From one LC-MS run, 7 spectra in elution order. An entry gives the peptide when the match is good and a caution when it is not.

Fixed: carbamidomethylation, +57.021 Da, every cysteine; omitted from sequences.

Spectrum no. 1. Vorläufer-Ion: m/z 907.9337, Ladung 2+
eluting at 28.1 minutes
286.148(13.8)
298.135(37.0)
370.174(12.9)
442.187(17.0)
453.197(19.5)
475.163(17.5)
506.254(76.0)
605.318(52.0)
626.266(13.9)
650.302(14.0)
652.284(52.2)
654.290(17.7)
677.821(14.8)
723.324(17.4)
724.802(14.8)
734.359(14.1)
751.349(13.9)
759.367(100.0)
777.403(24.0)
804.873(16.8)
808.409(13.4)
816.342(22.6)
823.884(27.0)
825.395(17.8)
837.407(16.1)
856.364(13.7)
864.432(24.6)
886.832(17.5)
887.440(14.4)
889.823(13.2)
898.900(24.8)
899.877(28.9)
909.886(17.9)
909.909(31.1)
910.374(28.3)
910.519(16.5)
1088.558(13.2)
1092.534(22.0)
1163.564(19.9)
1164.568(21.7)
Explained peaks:
506.254 y6
605.318 y7 +V
777.403 y9 +TA
864.432 y10 +S
1092.534 y12 +LD
1163.564 y13 +A
759.367 y16^2 +PQE
823.884 y17^2 +E
298.135 b3 +PAE
652.284 b6 +PQE
723.324 b7 +A
1164.568 y13 iso1
Leading candidate: PAEPQEALDSTAVGGSASK 90%
Chemical formula: C75H123N21O31

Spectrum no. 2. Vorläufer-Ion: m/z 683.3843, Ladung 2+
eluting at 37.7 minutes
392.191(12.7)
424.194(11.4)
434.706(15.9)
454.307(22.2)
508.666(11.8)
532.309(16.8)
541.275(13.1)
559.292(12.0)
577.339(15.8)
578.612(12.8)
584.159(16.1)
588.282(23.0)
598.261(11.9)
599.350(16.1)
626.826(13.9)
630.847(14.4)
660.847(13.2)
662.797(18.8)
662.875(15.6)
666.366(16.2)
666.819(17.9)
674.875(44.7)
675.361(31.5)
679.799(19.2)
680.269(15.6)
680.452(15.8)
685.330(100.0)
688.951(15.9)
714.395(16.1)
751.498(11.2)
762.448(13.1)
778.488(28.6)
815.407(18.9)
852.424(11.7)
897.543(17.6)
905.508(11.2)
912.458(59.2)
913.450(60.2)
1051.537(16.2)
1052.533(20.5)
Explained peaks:
588.282 y4
815.407 y6 +NL
912.458 y7 +P
454.307 b4
778.488 b7 +PNL
424.194 y3-NH3
1051.537 y8-NH3
674.875 precursor-NH3^2
1052.533 y8-NH3 iso1
Leading candidate: ALLRPNLFHER 60%; alternatively another sequence or form 40%

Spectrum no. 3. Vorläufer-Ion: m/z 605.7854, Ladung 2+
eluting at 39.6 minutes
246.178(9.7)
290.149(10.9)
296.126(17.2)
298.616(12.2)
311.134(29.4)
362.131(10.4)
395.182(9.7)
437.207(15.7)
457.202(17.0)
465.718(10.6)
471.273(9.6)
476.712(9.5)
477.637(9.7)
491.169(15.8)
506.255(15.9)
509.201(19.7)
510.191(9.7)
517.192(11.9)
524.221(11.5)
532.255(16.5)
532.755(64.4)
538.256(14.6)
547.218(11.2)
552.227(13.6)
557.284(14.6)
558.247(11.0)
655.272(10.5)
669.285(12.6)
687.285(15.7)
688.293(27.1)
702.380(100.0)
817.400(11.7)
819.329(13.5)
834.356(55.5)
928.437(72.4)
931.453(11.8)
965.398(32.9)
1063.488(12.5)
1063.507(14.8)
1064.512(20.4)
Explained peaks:
246.178 y2 +VK
506.255 y4 +EM
702.380 y6 +PV
817.400 y7 +D
1063.507 y9 +YT(-h2o)
532.255 y9^2
311.134 b2 +FY
509.201 b4 +T(-h2o)D
834.356 b7 +PVE
965.398 b8 +M
362.131 internal YT(-h2o)D
Leading candidate: FYT(-h2o)DPVEMVK 85%; alternatively another sequence or form 15%
Chemical formula: C57H83N11O16S

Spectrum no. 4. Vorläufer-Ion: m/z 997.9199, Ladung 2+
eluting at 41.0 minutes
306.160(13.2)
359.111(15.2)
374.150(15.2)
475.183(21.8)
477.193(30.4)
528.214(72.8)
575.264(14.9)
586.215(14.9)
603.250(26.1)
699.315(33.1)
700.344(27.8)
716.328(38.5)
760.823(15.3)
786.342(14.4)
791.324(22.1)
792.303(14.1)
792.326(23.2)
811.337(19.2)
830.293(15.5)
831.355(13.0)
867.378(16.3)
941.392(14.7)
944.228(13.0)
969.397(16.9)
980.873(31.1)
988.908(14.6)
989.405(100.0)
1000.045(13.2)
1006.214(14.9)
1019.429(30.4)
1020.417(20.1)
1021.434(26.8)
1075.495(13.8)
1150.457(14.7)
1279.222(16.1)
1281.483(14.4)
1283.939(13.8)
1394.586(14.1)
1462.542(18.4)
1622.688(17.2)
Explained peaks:
791.324 y6
1019.429 y8 +DI
1150.457 y9 +M
760.823 y13^2
811.337 y14^2 +T
374.150 b3 +NMQ
603.250 b6 +TAG
716.328 b7 +L
528.214 b5-H2O
586.215 b6-NH3
699.315 b7-NH3
1462.542 b13-NH3
988.908 precursor-H2O^2
989.405 precursor-NH3^2
Leading candidate: NMQTAGLEMDICDGHFR 80%; alternatively another sequence or form 20%

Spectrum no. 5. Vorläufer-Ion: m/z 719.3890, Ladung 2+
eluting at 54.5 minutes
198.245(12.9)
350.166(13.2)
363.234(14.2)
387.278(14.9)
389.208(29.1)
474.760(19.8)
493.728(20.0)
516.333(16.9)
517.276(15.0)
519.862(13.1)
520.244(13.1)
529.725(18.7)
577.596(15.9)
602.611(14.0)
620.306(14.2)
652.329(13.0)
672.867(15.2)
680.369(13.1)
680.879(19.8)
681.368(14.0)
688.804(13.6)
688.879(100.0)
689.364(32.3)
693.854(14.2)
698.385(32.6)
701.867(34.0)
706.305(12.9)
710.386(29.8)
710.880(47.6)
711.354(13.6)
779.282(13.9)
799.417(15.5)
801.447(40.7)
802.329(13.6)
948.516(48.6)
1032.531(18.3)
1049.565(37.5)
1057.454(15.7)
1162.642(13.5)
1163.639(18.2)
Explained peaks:
801.447 y6
948.516 y7 +F
474.760 y7^2
1049.565 y8 +T
1162.642 y9 +L
1032.531 y8-NH3
620.306 b5-NH3
710.386 precursor-H2O^2
710.880 precursor-NH3^2
1163.639 y9 iso1
Leading candidate: QFLTFDK(carb)QVLR 85%; alternatively another sequence or form 15%
Chemical formula: C66H104N18O18

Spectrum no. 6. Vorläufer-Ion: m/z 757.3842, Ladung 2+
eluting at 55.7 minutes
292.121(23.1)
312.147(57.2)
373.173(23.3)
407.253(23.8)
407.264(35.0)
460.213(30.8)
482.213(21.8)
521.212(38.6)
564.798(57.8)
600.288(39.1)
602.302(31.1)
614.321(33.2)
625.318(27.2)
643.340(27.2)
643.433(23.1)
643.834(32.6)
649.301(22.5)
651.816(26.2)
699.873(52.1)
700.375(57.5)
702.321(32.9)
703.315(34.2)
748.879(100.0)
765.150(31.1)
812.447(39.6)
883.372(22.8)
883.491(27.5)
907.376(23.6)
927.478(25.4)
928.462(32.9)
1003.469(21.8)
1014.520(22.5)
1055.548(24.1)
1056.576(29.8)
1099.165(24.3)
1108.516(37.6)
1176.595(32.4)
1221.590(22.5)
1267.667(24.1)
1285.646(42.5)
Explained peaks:
407.264 y3 +LFK
812.447 y6 +YEI
927.478 y7 +D
1055.548 y8 +K
1285.646 y10 +TE
643.340 y10^2
699.873 y11^2 +L
702.321 b6
1267.667 y10-H2O
312.147 b3-H2O
602.302 b10-NH3^2
748.879 precursor-NH3^2
700.375 y11^2 iso1
Leading candidate: DLTEKDYEILFK 75%; alternatively another sequence or form 25%

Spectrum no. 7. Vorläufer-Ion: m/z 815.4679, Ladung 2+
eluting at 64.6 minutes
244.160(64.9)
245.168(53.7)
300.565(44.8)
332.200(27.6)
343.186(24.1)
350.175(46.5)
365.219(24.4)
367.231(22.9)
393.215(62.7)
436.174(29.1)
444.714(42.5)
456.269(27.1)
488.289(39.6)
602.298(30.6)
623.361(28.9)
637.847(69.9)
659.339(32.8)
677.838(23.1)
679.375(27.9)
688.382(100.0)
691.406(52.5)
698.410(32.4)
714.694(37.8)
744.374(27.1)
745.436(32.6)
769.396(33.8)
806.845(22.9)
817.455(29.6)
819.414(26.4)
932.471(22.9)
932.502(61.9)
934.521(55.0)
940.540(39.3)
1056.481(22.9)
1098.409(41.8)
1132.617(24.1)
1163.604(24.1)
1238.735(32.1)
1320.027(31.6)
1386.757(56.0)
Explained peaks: -
Leading candidate: none found

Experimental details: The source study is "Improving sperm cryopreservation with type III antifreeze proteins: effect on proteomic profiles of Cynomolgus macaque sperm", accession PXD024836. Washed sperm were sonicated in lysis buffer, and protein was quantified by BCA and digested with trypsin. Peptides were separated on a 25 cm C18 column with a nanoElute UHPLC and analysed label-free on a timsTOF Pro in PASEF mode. Sample details: organism: Macaca fascicularis; material: sperm. Protein cleavage by trypsin. The instrument used was timsTOF Pro.